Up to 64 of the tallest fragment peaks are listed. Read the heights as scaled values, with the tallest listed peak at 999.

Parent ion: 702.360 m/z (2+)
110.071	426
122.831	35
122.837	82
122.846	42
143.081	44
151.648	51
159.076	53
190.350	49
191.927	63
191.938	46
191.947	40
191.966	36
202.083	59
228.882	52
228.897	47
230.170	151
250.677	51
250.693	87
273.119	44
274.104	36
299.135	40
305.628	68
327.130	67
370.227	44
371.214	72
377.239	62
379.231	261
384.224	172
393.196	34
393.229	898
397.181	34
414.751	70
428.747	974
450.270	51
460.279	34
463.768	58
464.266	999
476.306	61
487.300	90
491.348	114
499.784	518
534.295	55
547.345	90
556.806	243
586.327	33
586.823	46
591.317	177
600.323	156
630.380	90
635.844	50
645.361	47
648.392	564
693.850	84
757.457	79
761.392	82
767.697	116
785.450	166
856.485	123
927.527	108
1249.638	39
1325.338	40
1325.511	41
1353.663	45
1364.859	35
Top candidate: (tmt)-FVATHAAANSAD
Confidence: 99%
Runners-up: none in contention
Formula: C58[13C]4H95N16[15N]O20 | Calculated mass: 1402.7044 Da | Intensity explained: 61% | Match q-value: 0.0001
Fragment ions:
110.071	426 <immonium H>
122.831	35 <unassigned>
122.837	82 <unassigned>
122.846	42 <unassigned>
143.081	44 <internal-AA>
151.648	51 <unassigned>
159.076	53 <internal-SA>
190.350	49 <unassigned>
191.927	63 <unassigned>
191.938	46 <unassigned>
191.947	40 <unassigned>
191.966	36 <unassigned>
202.083	59 <internal-NS>
228.882	52 <unassigned>
228.897	47 <unassigned>
230.170	151 <tag ion>
250.677	51 <unassigned>
250.693	87 <unassigned>
273.119	44 <internal-ANS>
274.104	36 <y3-18>
299.135	40 <unassigned>
305.628	68 <unassigned>
327.130	67 <unassigned>
370.227	44 <unassigned>
371.214	72 <unassigned>
377.239	62 <b1>
379.231	261 <unassigned>
384.224	172 <unassigned>
393.196	34 <unassigned>
393.229	898 <unassigned>
397.181	34 <unassigned>
414.751	70 <unassigned>
428.747	974 <b6^2>
450.270	51 <unassigned>
460.279	34 <unassigned>
463.768	58 <unassigned>
464.266	999 <b7^2>
476.306	61 <b2>
487.300	90 <unassigned>
491.348	114 <unassigned>
499.784	518 <b8^2>
534.295	55 <unassigned>
547.345	90 <b3>
556.806	243 <b9^2>
586.327	33 <unassigned>
586.823	46 <unassigned>
591.317	177 <b10-18^2>
600.323	156 <b10^2>
630.380	90 <b4-18>
635.844	50 <b11^2>
645.361	47 <unassigned>
648.392	564 <b4>
693.850	84 <precursor-17^2>
757.457	79 <a5>
761.392	82 <unassigned>
767.697	116 <unassigned>
785.450	166 <b5>
856.485	123 <b6>
927.527	108 <b7>
1249.638	39 <unassigned>
1325.338	40 <unassigned>
1325.511	41 <unassigned>
1353.663	45 <unassigned>
1364.859	35 <unassigned>

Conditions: Sampled organism(s): Lacticaseibacillus rhamnosus. Sample details: strain: BS-Pro-8 (KCTC 15876BP); material: bacterial vesicles (extracellular vesicles and cell-derived vesicles, pooled); method: TMT 6-plex, nano-LC C18, Orbitrap Exploris 480; tmt channels: extracellular vesicles and cell-derived vesicles. The protein sample was treated with trypsin for digestion. The experiment used HCD for fragmentation.